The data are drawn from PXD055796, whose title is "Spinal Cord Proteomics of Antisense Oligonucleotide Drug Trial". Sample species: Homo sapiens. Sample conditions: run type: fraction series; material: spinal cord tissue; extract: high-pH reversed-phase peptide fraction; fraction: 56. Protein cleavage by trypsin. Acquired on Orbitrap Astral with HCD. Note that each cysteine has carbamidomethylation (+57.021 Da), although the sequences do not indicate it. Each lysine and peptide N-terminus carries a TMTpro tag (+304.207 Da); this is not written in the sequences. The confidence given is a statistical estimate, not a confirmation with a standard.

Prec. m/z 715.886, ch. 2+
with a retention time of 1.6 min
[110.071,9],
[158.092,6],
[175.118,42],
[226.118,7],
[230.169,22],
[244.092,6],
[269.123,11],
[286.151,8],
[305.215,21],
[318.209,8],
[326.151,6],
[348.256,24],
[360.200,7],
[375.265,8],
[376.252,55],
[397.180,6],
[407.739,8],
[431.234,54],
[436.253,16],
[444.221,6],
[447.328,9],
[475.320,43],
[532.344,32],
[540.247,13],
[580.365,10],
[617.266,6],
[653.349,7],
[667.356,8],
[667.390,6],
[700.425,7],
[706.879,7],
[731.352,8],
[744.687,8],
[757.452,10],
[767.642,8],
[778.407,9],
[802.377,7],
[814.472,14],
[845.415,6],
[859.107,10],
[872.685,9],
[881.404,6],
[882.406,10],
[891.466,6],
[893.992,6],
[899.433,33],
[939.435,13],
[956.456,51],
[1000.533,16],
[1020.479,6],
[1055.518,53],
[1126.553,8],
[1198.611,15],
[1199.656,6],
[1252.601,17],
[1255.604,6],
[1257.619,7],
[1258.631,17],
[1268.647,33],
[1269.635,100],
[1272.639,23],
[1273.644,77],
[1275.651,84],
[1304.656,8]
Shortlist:
1) AVGPAGGGEAGQR [secure, 99%]
Calculated mass: 1429.7598 Da; Explained intensity: 47%; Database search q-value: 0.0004; Protein match: Amyloid-beta A4 precursor protein-binding family A member 1 (APBA1, Q02410); Measured neutral mass: 1429.757 Da
Interpreted peaks: 158.092 y1-NH3, 175.118 y1, 226.118 int GPA, 244.092 int GGE, 286.151 y2-NH3, 305.215 tag ion, 348.256 a1, 360.200 y3, 376.252 b1, 431.234 y4, 447.328 a2, 475.320 b2, 532.344 b3, 700.425 b5, 706.879 precursor-H2O²⁺, 731.352 y8, 757.452 b6, 802.377 y9, 814.472 b7, 882.406 y10-NH3, 899.433 y10, 939.435 y11-NH3, 956.456 y11, 1000.533 b9, 1055.518 y12